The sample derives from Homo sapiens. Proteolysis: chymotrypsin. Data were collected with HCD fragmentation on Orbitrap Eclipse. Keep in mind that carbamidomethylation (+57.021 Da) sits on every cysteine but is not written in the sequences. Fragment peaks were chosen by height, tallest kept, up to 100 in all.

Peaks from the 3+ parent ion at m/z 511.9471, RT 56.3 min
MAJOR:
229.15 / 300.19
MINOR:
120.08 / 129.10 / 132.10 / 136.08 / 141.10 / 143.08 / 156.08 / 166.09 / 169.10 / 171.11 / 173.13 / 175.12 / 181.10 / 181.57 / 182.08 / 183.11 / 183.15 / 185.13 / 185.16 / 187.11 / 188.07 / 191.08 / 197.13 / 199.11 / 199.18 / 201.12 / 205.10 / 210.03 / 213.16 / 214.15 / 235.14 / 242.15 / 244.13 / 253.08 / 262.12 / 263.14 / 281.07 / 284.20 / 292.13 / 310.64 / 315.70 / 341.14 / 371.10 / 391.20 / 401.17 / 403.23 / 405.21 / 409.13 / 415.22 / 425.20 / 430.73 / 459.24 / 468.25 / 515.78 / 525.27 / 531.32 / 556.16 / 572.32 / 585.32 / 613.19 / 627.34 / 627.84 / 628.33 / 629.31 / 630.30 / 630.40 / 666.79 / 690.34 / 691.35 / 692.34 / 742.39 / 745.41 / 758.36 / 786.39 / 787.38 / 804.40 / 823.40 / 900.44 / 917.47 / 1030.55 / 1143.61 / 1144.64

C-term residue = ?
Arginine, symbol R.

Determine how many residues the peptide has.
It contains 13 residues.

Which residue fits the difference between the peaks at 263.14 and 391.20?
A gap of 128.06 fits glutamine (Q), residue mass 128.06.

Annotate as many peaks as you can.
Y immonium = 136.08; y1 = 175.12; a2 = 235.14; b2 = 263.14; internal-LIG = 284.20; y5^2+ = 315.70; b3 = 391.20; internal-IGDD = 401.17; y3 = 403.23; internal-YQL = 405.21; y7^2+ = 430.73; y8^2+ = 459.24; y9^2+ = 515.78; y4 = 531.32; y10^2+ = 572.32; y11-H2O^2+ = 627.34; y11-NH3^2+ = 627.84; y6 = 745.41; y8-NH3 = 900.44; y8 = 917.47; y9 = 1030.55

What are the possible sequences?
VYQLIGDDVKVER, confident, 99%

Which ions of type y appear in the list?
y1, y3, y4, y5, y6, y7, y8, y9 and y10.